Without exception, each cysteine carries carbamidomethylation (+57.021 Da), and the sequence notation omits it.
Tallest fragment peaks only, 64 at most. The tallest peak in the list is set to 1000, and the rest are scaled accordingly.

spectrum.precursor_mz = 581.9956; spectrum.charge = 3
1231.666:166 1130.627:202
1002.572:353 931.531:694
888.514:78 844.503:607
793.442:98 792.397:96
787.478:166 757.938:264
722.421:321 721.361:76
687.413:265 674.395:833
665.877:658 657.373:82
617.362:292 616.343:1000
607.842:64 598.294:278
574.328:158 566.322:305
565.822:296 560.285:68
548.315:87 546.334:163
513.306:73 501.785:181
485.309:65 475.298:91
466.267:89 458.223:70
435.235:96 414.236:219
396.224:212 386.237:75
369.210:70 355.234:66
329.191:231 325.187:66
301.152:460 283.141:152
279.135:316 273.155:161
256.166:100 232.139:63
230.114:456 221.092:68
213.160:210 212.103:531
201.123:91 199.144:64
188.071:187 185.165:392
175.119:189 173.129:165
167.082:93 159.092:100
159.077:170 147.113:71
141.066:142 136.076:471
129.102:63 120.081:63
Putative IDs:
1. GTAALVTGAASGLGAATAKR (0.99)
PTMs: none
Formula: C73H130N24O25
Precursor mass error: +0.6 ppm
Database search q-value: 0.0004
Residues whose order the peaks leave open: G1-T2, G8-A9, G14-A15, T17-K19
Fragment assignments: 141.07 [b2-H2O], 159.08 [b2], 173.13 [VT-CO internal], 175.12 [y1], 185.17 [LV-CO internal], 201.12 [VT internal], 212.10 [b3-H2O], 213.16 [LV internal], 230.11 [b3], 256.17 [AAL internal], 273.16 [a4], 283.14 [b4-H2O], 301.15 [b4], 329.19 [y7-NH3²⁺], 355.23 [AALV internal], 386.24 [a5], 396.22 [b5-H2O], 414.24 [b5], 466.27 [y10²⁺], 475.30 [y4], 485.31 [a6], 501.79 [y11²⁺], 513.31 [b6], 546.33 [y5], 565.82 [y13²⁺], 566.32 [y13²⁺ iso1], 616.34 [y14²⁺], 657.37 [y7-NH3], 665.88 [y15²⁺], 674.40 [y7], 722.42 [y16²⁺], 757.94 [y17²⁺], 787.48 [y8], 844.50 [y9], 931.53 [y10], 1002.57 [y11], 1130.63 [y13], 1231.67 [y14]

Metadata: The digestion used trypsin. The instrument in this experiment was Q Exactive; ions were fragmented by HCD.